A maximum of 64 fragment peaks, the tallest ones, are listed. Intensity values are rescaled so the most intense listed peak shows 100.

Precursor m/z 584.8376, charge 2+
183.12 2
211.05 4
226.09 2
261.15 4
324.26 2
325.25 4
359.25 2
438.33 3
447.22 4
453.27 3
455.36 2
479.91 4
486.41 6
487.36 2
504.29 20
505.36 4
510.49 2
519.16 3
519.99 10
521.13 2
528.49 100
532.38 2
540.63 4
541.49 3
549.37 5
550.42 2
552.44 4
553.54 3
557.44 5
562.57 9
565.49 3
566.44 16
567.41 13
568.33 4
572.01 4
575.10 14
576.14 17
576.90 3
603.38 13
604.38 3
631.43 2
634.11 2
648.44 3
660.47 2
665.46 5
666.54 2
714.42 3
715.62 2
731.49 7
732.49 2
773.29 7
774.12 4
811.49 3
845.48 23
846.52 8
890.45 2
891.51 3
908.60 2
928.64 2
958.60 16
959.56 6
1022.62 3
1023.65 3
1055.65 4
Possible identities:
1. LPLNQVGSVNK (prob. 99%)
Modifications: none
Molecular formula: C51H89N15O16
Error: -0.4 ppm
Matched intensity: 65%
Bonds covered: 9 of 10
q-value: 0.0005
Precursor neutral mass: 1167.661 Da
Residues whose order the peaks leave open: S8-V9
Matched peaks:
y10++ 528.49
y8 845.48
y5 504.29
p-H2O++ 576.14
y9 958.60
b5 566.44
y6 603.38
y8 iso1 846.52
y7 731.49
y9 iso1 959.56
b6 665.46
b5-NH3 549.37
y4 447.22
y5 iso1 505.36
y2 261.15
y10 1055.65
y7-NH3 714.42
b6-NH3 648.44
b9-NH3 891.51
b4 438.33
y6 iso1 604.38
b10 1022.62
y7 iso1 732.49
b3 324.26
b9 908.60
b6 iso1 666.54
b5-NH3 iso1 550.42
a2 183.12

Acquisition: Cleavage enzyme: trypsin. The mass spectrometer used was LTQ Orbitrap Velos, with CID as the fragmentation method. The fragment scans are low resolution (about ±0.5 m/z).